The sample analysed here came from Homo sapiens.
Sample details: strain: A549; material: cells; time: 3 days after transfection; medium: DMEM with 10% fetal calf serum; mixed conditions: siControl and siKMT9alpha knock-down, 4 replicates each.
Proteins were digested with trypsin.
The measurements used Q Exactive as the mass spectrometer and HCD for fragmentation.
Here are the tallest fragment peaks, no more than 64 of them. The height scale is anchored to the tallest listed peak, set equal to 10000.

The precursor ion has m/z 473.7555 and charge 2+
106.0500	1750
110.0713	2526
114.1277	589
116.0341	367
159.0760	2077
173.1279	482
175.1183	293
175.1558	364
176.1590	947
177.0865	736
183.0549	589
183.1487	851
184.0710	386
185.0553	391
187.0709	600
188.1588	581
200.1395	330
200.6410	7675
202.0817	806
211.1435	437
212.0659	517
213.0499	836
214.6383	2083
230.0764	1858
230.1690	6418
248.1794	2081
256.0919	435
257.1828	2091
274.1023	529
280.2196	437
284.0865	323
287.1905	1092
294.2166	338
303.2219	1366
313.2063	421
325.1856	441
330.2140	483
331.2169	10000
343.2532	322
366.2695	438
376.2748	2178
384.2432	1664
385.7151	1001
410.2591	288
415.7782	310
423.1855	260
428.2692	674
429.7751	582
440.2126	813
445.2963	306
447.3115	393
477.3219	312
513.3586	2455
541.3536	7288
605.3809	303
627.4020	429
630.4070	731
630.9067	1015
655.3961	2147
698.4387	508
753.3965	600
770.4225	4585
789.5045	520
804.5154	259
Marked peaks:
106.0500,y1
177.0865,y2
331.2169,b1
428.2692,b2
541.3536,b3
655.3961,b4
770.4225,b5
159.0760,y2-H2O
274.1023,y3-H2O
410.2591,b2-H2O
753.3965,b5-NH3
303.2219,a1
513.3586,a3
627.4020,a4
183.1487,int PI-CO
187.0709,int DA
202.0817,int ND-CO
211.1435,int PI
230.0764,int ND
325.1856,int PIN
440.2126,int PIND
230.1690,whole tag
Likeliest peptide: (+229.16)-TPINDAS (confidence 98%)
Calculated monoisotopic mass: 945.4970 Da; Matched intensity: 56%; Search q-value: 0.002; From protein: Solute carrier family 35 member F6 (SLC35F6, Q8N357); Position in protein: 365-371; Taxon: Homo sapiens; Precursor neutral mass: 945.496 Da